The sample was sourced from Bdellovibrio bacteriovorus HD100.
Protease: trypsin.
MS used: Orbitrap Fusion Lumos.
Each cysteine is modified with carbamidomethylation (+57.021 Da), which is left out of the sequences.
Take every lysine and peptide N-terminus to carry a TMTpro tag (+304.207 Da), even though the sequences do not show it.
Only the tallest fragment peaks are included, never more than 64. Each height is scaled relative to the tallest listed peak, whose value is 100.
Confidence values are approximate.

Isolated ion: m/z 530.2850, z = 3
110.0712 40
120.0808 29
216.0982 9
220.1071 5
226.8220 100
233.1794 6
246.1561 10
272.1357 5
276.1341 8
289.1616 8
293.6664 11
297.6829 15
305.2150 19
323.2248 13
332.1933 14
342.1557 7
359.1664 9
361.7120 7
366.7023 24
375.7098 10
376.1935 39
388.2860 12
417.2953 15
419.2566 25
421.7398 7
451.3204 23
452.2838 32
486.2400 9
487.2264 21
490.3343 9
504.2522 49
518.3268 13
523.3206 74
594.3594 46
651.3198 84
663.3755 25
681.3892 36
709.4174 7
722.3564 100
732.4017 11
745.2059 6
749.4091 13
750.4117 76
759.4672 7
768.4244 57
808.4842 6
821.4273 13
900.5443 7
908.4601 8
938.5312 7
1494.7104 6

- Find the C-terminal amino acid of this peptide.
  Residue: arginine (R).

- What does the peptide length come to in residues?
  13 amino acid residues.

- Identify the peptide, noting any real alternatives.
  FAASSVAFQSGGR
Posterior probability: 0.99

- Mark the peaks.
  120.0808 [imm. F]; 216.0982 [int. QS]; 272.1357 [y3-17]; 276.1341 [int. FQ]; 289.1616 [y3]; 305.2150 [cleaved tag]; 359.1664 [y4-17]; 376.1935 [y4]; 452.2838 [b1]; 486.2400 [y5-18]; 487.2264 [y5-17]; 504.2522 [y5]; 523.3206 [b2]; 594.3594 [b3]; 651.3198 [y6]; 663.3755 [b4-18]; 681.3892 [b4]; 722.3564 [y7]; 750.4117 [b5-18]; 768.4244 [b5]; 821.4273 [y8]; 908.4601 [y9]; 938.5312 [b7]

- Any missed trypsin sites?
  No site was missed.

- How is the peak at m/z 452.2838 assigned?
  m/z: 452.2838 | Ion: b1 | Description: the first residue (F), charge 1+